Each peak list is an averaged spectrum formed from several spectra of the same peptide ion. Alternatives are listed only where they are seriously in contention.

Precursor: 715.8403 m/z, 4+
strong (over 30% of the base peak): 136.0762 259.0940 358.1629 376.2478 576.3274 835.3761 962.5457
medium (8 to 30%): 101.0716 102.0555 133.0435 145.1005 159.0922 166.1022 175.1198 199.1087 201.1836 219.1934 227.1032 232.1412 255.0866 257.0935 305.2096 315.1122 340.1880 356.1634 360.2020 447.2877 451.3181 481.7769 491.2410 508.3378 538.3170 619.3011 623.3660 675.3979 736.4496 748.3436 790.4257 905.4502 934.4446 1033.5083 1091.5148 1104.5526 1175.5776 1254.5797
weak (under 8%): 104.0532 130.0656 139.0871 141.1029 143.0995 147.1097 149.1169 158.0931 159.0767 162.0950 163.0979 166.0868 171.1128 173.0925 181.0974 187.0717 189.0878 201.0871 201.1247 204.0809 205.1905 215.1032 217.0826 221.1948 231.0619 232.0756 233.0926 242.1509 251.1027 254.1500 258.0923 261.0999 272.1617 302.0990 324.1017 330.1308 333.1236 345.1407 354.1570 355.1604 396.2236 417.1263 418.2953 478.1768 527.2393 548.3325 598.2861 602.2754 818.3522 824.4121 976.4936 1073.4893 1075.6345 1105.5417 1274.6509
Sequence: (itraq8)-AAEVDDADYC(cam)ATVAAVVSEQMQGR
Match probability: 99%
Modifications: an iTRAQ 8-plex tag on the N-terminus and carbamidomethylation on C10
Monoisotopic mass: 2859.3322 Da
Bonds covered: 21 of 23
Protein match: Anaerobic ribonucleoside-triphosphate reductase (nrdD, P28903)
Protein positions: 30-53
Stretches of unproven order: C10-T12
Peak assignments: 101.0716 [immonium Q], 102.0555 [immonium E], 104.0532 [immonium M], 133.0435 [immonium C(cam)], 136.0762 [immonium Y], 158.0931 [y1-NH3+], 175.1198 [y1+], 232.1412 [y2+], 242.1509 [internal-VAA], 254.1500 [internal-ATV-H2O], 272.1617 [internal-ATV], 302.0990 [internal-DDA], 305.2096 [cleaved tag], 315.1122 [internal-C(cam)AT-H2O], 330.1308 [internal-VDD], 333.1236 [internal-C(cam)AT], 345.1407 [internal-SEQ], 360.2020 [y3+], 376.2478 [b1+], 417.1263 [internal-DDAD], 447.2877 [b2+], 491.2410 [y4+], 548.3325 [a3+], 576.3274 [b3+], 602.2754 [y5-NH3+], 619.3011 [y5+], 675.3979 [b4+], 748.3436 [y6+], 790.4257 [b5+], 818.3522 [y7-NH3+], 835.3761 [y7+], 905.4502 [b6+], 934.4446 [y8+], 976.4936 [b7+], 1033.5083 [y9+], 1073.4893 [b8-H2O+], 1091.5148 [b8+], 1104.5526 [y10+], 1105.5417 [y10+ 13C], 1175.5776 [y11+], 1254.5797 [b9+], 1274.6509 [y12+]

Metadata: The sample originates from Escherichia coli. Fragmentation used: HCD.